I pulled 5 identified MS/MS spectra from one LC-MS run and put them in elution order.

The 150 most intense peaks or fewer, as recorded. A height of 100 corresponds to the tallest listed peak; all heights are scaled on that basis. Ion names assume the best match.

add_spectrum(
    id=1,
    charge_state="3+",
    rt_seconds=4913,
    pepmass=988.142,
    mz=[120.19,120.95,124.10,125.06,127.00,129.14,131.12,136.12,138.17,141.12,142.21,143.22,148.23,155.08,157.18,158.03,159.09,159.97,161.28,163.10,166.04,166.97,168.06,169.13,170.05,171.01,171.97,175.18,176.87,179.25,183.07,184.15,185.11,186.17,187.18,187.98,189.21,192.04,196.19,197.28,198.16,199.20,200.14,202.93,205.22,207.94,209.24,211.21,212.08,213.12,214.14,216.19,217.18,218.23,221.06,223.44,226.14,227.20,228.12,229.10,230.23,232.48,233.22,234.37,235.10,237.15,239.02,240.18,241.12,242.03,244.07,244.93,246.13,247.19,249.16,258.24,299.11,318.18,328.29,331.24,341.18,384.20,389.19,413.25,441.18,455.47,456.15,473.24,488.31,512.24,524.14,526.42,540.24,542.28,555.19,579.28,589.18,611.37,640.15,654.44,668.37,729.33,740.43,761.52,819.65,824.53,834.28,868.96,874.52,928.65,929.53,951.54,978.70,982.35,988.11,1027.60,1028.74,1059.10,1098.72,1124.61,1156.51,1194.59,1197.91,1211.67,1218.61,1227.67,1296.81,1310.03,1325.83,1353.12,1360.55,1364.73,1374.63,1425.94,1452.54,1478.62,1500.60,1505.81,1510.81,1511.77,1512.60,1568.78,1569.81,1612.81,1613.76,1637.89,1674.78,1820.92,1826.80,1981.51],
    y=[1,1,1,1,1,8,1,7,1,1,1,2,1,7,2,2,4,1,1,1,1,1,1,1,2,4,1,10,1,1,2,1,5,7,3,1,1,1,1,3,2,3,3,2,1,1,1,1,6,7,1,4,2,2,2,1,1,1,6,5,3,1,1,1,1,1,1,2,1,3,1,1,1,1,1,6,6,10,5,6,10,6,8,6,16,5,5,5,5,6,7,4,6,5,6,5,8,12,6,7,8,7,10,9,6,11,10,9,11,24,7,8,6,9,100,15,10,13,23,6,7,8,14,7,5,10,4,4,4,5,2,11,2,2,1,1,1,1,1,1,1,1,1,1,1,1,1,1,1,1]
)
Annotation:
y1: 175.18
y2: 246.13
y7: 740.43
y10: 1027.60
y11: 1156.51
y12: 1227.67
y13: 1364.73
y14: 1511.77
y15: 1612.81
y20(2+): 1059.10
y23(2+): 1194.59
y26(2+): 1353.12
b2: 258.24
b25(2+): 1310.03
y1-H2O: 157.18
y1-NH3: 158.03
y2-H2O: 228.12
y3-NH3: 328.29
b2-H2O: 240.18
a4: 384.20
precursor-H2O(3+): 982.35
imm F: 120.19
imm Y: 136.12
imm W: 159.09
y10 isotope: 1028.74
y14 isotope: 1512.60
y15 isotope: 1613.76
Possible sequences:
1) WAPGYAEAGAYNVTFHAEATDNPIAVAR (confidence 0.90)

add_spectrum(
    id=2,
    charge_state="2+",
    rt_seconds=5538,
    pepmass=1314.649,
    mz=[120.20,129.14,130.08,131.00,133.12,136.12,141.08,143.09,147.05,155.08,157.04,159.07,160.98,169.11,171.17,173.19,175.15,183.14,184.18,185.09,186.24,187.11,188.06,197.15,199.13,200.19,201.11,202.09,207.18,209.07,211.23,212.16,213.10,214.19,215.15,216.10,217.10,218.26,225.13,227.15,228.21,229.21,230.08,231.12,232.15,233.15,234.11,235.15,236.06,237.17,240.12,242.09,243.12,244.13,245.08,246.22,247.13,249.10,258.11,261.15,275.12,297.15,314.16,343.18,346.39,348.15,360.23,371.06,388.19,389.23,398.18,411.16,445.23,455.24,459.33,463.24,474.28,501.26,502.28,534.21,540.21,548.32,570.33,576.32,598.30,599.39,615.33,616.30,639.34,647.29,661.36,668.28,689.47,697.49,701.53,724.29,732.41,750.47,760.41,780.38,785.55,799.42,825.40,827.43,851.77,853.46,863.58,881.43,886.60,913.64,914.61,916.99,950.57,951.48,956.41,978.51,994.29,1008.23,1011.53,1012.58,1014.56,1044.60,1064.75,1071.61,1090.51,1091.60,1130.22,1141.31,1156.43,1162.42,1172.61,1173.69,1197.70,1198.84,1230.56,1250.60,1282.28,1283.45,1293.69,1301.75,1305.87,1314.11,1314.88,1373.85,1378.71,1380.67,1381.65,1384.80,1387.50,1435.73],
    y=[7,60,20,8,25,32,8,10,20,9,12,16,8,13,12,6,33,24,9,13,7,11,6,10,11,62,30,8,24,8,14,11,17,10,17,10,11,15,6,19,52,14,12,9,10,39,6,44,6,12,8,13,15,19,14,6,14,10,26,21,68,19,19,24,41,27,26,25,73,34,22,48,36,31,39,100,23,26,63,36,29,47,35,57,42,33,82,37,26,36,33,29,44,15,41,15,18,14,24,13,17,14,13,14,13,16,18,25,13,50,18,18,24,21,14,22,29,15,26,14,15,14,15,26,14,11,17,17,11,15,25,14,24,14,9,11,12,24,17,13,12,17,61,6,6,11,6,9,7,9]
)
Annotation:
y1: 147.05
y2: 275.12
y3: 346.39
y4: 459.33
y6: 701.53
y8: 913.64
y9: 1014.56
y10: 1071.61
y11: 1172.61
y12: 1301.75
b2: 235.15
b8: 881.43
y1-H2O: 129.14
b2-H2O: 217.10
b5-H2O: 548.32
b7-H2O: 750.47
b8-H2O: 863.58
a2: 207.18
a8: 853.46
y20(2+) or b10-H2O: 1162.42
precursor-H2O(2+): 1305.87
imm Y: 136.12
imm W: 159.07
y8 isotope: 914.61
y11 isotope: 1173.69
Possible sequences:
1) AYAPYSDLIWM[+15.9949]ETGTPDLELAKK (confidence 0.99)

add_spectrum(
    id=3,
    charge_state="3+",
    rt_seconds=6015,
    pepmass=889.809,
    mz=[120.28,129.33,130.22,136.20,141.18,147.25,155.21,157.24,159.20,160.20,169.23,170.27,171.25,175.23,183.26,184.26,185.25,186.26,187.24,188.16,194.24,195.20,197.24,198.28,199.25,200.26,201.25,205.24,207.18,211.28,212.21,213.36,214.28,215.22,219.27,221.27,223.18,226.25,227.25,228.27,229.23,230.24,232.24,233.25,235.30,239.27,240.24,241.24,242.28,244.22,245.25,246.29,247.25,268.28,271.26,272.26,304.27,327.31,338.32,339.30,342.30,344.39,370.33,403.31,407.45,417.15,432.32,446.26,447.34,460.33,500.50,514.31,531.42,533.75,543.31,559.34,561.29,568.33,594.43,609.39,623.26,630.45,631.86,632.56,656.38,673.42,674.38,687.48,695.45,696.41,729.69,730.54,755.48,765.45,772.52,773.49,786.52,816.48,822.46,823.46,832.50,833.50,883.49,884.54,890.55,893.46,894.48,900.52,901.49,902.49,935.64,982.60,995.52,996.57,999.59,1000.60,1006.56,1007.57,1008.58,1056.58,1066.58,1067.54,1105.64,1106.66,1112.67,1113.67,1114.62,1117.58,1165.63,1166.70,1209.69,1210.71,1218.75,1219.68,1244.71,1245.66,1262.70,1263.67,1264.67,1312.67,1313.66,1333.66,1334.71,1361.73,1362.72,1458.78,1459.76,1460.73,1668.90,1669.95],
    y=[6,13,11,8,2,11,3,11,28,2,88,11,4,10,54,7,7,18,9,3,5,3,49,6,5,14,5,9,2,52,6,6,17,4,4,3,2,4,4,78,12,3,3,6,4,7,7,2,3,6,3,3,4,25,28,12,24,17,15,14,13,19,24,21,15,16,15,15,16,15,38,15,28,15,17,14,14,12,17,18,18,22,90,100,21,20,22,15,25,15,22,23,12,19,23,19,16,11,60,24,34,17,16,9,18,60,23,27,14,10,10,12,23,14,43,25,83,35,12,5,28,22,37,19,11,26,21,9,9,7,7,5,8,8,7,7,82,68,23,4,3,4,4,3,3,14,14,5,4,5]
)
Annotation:
y1: 147.25
y4: 447.34
y5: 594.43
y6: 695.45
y7: 832.50
y8: 995.52
y9: 1066.58
y10: 1165.63
y11: 1262.70
y11(2+): 631.86
y12: 1361.73
y13: 1458.78
y15: 1668.90
b2: 228.27
b3: 327.31
b5: 531.42
b6: 630.45
b7: 687.48
b9: 900.52
b10: 999.59
b10(2+): 500.50
b12: 1209.69
y11-H2O: 1244.71
b5-NH3: 514.31
b9-NH3: 883.49
a2: 200.26
b8 or y14(2+): 786.52
imm F: 120.28
imm Y: 136.20
imm W: 159.20
y6 isotope: 696.41
y7 isotope: 833.50
b9 isotope: 901.49
y8 isotope: 996.57
b10 isotope: 1000.60
y9 isotope: 1067.54
y10 isotope: 1166.70
b12 isotope: 1210.71
y11 isotope: 1263.67
y13 isotope: 1459.76
Possible sequences:
1) VQVGM[+15.9949]VGVNVPIPVPVAYHTFGGWK (confidence 0.99)

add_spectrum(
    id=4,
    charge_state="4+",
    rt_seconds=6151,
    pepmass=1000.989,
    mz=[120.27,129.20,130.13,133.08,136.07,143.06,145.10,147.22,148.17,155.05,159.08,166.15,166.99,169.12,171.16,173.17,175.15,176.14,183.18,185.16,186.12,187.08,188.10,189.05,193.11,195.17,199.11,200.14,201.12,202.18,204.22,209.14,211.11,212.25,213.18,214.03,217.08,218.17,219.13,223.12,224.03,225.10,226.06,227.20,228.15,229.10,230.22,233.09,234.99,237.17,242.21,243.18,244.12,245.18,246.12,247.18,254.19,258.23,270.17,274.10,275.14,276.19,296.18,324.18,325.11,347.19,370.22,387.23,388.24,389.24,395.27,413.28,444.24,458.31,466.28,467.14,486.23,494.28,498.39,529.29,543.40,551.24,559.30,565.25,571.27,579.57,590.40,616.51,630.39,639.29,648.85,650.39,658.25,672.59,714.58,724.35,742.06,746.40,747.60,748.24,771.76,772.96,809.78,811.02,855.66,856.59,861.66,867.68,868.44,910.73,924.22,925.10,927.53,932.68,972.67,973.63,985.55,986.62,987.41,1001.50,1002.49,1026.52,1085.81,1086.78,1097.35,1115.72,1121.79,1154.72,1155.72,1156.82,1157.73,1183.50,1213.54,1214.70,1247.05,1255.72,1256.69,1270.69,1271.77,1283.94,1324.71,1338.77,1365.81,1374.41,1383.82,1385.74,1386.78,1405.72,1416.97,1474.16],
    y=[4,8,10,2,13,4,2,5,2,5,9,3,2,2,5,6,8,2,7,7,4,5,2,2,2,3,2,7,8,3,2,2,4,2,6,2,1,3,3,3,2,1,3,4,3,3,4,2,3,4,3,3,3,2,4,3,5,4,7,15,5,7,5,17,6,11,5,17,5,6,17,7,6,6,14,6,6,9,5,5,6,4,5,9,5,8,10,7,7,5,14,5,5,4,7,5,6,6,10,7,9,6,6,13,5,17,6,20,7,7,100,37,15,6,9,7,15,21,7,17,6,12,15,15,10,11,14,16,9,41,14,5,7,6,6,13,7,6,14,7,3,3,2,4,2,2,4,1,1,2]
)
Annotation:
y1: 147.22
y2: 276.19
y3: 347.19
y4: 494.28
y5: 565.25
y8: 927.53
y9: 1026.52
y11: 1154.72
y12: 1255.72
b4: 444.24
b6: 630.39
b15(2+): 811.02
b16(2+): 867.68
b17(2+): 924.22
b20(2+): 1085.81
b22(3+): 771.76
a1 or y1-H2O: 129.20
y7 or b8: 856.59
b18(2+) or y19-NH3(2+): 972.67
b22(2+) or b11: 1156.82
imm F: 120.27
imm Y: 136.07
imm W: 159.08
y11 isotope: 1155.72
y12 isotope: 1256.69
Possible sequences:
1) RTADGEPEGGWTPHEILPPEAALASYTGAVAYQAFAEK (confidence 0.99)

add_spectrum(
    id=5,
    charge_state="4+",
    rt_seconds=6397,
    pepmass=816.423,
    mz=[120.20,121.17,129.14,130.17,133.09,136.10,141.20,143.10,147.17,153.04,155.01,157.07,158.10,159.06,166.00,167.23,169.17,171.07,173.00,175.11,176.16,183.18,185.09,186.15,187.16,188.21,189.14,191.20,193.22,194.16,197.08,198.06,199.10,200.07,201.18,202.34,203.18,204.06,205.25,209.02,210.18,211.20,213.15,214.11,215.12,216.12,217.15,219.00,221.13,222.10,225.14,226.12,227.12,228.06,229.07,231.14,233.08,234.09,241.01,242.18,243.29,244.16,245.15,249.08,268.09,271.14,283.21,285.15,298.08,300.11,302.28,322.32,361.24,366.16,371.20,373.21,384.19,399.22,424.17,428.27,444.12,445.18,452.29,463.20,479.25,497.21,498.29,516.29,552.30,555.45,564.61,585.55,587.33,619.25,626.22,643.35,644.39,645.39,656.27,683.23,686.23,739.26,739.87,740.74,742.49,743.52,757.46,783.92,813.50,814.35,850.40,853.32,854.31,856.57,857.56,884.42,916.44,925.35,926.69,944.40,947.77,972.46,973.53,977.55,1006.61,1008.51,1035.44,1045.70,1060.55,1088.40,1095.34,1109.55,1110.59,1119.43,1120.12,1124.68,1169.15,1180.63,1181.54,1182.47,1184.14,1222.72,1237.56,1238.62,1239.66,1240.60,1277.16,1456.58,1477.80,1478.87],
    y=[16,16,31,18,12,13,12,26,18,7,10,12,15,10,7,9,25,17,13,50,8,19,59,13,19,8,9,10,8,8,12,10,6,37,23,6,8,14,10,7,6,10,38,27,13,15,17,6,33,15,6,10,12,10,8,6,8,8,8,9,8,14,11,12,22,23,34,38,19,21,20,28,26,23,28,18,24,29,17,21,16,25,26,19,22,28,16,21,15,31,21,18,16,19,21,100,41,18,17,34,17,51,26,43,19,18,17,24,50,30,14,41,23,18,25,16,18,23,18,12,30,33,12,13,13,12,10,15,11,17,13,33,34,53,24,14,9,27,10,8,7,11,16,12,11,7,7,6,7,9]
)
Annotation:
y1: 175.11
y4: 445.18
y5: 516.29
y7: 742.49
y8: 857.56
y9: 972.46
y10: 1109.55
y10(2+): 555.45
y11: 1180.63
y14: 1477.80
b2: 213.15
b4: 399.22
b4(2+): 200.07
b7: 656.27
y1-H2O: 157.07
y1-NH3: 158.10
y2-H2O: 285.15
b13-H2O: 1237.56
a2: 185.09
y17(2+) or b19-H2O(2+): 884.42
imm F: 120.20
y9 isotope: 973.53
y11 isotope: 1181.54
Possible sequences:
1) VLADADAAESLAQLGAAAFPSLAHDDLLAAAQR (confidence 0.99)

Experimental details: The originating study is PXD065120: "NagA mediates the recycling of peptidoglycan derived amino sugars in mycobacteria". The sample was taken from Mycolicibacterium smegmatis. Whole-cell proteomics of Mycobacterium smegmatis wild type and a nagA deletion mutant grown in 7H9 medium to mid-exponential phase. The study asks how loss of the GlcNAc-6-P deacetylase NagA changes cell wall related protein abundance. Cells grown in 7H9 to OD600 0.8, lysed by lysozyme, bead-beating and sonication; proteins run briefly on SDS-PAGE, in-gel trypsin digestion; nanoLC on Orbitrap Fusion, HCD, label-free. Experimental condition: material: whole cells; medium: Middlebrook 7H9; time: mid-exponential phase (OD600 0.8); genotype: nagA deletion mutant. Proteolysis was carried out with trypsin. The instrument used was Orbitrap Fusion. Fragment m/z values are accurate only to about 0.5.